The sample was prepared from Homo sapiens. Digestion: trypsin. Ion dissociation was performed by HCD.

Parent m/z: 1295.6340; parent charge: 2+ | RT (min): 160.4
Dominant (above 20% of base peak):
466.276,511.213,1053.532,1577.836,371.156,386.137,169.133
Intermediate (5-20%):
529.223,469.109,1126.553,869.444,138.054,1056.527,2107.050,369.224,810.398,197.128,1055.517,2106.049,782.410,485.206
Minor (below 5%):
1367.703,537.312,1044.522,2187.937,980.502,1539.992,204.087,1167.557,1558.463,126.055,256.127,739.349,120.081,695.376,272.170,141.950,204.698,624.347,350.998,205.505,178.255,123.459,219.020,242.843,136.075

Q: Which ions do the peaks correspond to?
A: y2 272.170 | y3 369.224 | y4 466.276 | y5 537.312 | y6 624.347 | y7 695.376 | y8 782.410 | y9 869.444 | y10 1055.517 | y11 1126.553 | y14 1367.703 | y16 1577.836 | y22 2106.049 | y22²⁺ 1053.532 | b3 386.137 | b4 485.206 | y22-H2O²⁺ 1044.522 | int(PV-CO) 169.133 | int(PV) 197.128 | int(PGT) 256.127 | int(PGTD) 371.156 | int(PGTDSA) 529.223 | y22 isotope 2107.050

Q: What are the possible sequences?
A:
1. (ac)-MDPVPGTDSAPLAGLAWSSASAPPPR	very strong

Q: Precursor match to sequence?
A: By calculation the m/z is 1295.6339, which means an error of 0.0 ppm.

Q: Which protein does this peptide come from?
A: Multivesicular body subunit 12A (MVB12A, Q96EY5), residues 1 to 26.